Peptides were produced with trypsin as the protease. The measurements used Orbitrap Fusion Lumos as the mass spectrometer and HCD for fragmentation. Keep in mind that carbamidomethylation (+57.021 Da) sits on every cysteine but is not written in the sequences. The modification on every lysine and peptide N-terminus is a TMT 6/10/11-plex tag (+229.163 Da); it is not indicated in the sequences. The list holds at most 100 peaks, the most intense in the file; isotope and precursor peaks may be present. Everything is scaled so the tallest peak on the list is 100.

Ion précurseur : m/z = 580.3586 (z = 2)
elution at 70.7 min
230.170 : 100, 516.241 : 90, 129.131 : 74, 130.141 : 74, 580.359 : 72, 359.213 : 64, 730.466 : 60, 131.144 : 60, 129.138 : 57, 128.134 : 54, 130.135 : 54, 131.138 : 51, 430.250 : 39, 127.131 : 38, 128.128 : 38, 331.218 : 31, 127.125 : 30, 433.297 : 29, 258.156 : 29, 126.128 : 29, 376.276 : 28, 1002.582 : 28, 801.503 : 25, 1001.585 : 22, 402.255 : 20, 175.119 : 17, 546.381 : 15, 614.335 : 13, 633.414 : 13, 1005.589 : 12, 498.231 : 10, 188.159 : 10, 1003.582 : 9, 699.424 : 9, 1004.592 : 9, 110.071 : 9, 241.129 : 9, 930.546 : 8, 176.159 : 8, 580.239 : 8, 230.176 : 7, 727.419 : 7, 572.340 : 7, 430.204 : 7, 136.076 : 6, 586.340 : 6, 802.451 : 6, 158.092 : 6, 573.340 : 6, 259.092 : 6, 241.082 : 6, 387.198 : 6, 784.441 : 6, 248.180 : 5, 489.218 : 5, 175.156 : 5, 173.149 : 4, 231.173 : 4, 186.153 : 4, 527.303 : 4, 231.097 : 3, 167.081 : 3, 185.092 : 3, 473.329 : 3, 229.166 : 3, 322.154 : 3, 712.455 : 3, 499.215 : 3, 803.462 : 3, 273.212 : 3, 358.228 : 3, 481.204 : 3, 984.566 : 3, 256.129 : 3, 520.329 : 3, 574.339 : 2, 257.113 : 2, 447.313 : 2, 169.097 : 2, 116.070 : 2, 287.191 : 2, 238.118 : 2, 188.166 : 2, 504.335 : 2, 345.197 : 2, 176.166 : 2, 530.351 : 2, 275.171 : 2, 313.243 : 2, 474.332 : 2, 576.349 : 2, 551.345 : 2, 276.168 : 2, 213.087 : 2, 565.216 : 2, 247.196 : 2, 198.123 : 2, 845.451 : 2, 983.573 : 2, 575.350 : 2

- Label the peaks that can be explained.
  376.276 is y1+; 433.297 is y2+; 546.381 is y3+; 633.414 is y4+; 730.466 is y5+; 801.503 is y6+; 359.213 is b1+; 430.250 is b2+; 527.303 is b3+; 614.335 is b4+; 727.419 is b5+; 784.441 is b6+; 712.455 is y5-H2O+; 331.218 is a1+; 402.255 is a2+; 586.340 is a4+; 699.424 is a5+; 580.359 is parent++; 238.118 is APS-H2O internal; 256.129 is APS internal; 230.170 is whole tag; 126.128 is reporter; 127.125 is reporter; 127.131 is reporter; 128.128 is reporter; 128.134 is reporter; 129.131 is reporter; 129.138 is reporter; 130.135 is reporter; 130.141 is reporter; 131.138 is reporter; 131.144 is reporter; 231.173 is whole tag M+1

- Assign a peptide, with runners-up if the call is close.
  EAPSLGK [firm, 99%]

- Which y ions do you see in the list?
  y1, y2, y3, y4, y5 and y6.

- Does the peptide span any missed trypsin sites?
  Zero missed sites.